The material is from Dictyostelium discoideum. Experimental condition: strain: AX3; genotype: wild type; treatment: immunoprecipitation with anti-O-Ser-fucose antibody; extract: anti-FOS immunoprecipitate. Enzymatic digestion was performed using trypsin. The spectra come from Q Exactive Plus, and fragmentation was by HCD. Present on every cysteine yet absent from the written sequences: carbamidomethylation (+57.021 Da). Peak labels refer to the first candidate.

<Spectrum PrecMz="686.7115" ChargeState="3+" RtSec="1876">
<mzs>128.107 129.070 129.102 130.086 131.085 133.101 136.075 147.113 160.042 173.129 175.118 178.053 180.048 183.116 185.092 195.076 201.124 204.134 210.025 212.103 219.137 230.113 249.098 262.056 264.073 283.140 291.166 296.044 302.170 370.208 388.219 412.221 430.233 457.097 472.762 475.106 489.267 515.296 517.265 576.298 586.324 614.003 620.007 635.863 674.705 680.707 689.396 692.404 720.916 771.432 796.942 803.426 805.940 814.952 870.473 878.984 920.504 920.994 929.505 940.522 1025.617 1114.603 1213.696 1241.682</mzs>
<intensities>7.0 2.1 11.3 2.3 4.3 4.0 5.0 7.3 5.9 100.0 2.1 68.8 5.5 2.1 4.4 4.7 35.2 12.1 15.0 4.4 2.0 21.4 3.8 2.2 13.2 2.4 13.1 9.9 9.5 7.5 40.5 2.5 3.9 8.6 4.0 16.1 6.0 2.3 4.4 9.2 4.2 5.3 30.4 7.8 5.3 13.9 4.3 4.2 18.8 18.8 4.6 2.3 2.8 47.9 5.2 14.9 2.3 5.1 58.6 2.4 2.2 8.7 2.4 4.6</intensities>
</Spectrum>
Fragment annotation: 147.113 (y(1)), 204.134 (y(2)), 291.166 (y(3)), 388.219 (y(4)), 489.267 (y(5)), 576.298 (y(6)), 803.426 (y(8)), 1114.603 (y(11)), 635.863 (y(12)(2+)), 692.404 (y(13)(2+)), 720.916 (y(14)(2+)), 771.432 (y(15)(2+)), 814.952 (y(16)(2+)), 878.984 (y(17)(2+)), 586.324 (y(17)(3+)), 929.505 (y(18)(2+)), 620.007 (y(18)(3+)), 201.124 (b(2)), 302.170 (b(3)), 430.233 (b(4)), 517.265 (b(5)), 472.762 (b(9)(2+)), 129.102 (y(1)-18), 130.086 (y(1)-17), 370.208 (y(4)-18), 805.940 (y(16)-18(2+)), 870.473 (y(17)-17(2+)), 920.504 (y(18)-18(2+)), 920.994 (y(18)-17(2+)), 183.116 (b(2)-18), 412.221 (b(4)-18), 173.129 (a(2)), 680.707 (precursor-18(3+)), 185.092 (internal PS), 212.103 (internal TQ-18), 230.113 (internal TQ)
Likeliest peptide: SITQSTGLRPTINISTPSGK
ID confidence: firm
Formula: C87H152N26O31
Error: +0.5 ppm
Share of listed intensity explained: 72%
Protein: ATP synthase peripheral stalk subunit OSCP, mitochondrial (atp5po, Q54RA8)
Position in protein: 69-88
Organism: Dictyostelium discoideum
Precursor neutral mass: 2057.113 Da